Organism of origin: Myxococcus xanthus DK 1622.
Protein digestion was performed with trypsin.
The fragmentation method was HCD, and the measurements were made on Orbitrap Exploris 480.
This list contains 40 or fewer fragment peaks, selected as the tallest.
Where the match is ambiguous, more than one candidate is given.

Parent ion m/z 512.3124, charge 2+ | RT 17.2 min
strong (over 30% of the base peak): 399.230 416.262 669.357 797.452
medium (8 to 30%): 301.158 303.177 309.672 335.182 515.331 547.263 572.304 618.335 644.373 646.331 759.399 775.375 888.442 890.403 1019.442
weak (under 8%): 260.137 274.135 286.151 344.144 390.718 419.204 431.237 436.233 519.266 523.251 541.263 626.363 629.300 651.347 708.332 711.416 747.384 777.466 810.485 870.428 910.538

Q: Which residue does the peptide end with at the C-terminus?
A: K = lysine.

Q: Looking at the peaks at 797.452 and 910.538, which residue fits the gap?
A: The gap comes to 113.086. The residue that fits is leucine or isoleucine (L/I), residue mass 113.084.

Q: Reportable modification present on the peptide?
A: The answer is no.

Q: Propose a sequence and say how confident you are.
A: IIKPPEAQK
Conf.: almost certain

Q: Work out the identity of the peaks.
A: 335.18 [y6^2], 390.72 [y7-17^2], 399.23 [y7^2], 523.25 [internal PPEAQ], 572.30 [y5], 651.35 [y6-18], 669.36 [y6], 797.45 [y7], 910.54 [y8]